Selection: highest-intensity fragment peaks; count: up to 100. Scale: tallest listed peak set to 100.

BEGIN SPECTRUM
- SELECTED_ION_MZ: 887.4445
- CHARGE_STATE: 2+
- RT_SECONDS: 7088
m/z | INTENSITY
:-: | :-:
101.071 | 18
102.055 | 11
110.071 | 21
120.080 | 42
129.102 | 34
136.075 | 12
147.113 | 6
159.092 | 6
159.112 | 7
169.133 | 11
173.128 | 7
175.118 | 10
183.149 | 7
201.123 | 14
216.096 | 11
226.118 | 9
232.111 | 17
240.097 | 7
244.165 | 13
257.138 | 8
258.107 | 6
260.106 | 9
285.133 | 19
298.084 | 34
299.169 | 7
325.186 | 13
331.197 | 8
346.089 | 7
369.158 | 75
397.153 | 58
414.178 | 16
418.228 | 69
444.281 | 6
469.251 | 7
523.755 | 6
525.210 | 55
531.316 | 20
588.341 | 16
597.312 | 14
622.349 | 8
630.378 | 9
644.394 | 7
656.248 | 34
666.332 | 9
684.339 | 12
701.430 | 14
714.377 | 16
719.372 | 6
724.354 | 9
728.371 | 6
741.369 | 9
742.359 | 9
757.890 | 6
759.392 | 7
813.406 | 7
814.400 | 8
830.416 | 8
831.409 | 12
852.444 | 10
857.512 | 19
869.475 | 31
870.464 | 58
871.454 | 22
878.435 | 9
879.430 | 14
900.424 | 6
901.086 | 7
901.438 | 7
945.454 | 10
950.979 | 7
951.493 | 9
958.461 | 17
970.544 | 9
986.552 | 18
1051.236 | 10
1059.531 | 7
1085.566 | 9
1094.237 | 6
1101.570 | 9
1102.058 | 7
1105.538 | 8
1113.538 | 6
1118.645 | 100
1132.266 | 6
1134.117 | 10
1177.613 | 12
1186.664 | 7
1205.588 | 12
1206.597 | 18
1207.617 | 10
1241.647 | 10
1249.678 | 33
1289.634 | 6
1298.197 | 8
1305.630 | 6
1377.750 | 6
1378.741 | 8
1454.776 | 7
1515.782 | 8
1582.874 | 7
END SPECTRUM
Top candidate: C[+39.9949]GPVQMPYTLLLPSSK
Match confidence: 70%
Annotation:
101.07 → imm. Q
129.10 → y1-H2O
136.08 → imm. Y
147.11 → y1
298.08 → b3
325.19 → internal PVQ
369.16 → a4
397.15 → b4
418.23 → y4
525.21 → b5
531.32 → y5
588.34 → internal PYTLL
644.39 → y6
656.25 → b6
878.44 → parent-H2O++
1118.65 → y10
1249.68 → y11
1377.75 → y12
1378.74 → y12 isotope

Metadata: Proteins were subjected to digestion with trypsin. The measurements used Orbitrap Exploris 480 as the mass spectrometer and HCD for fragmentation.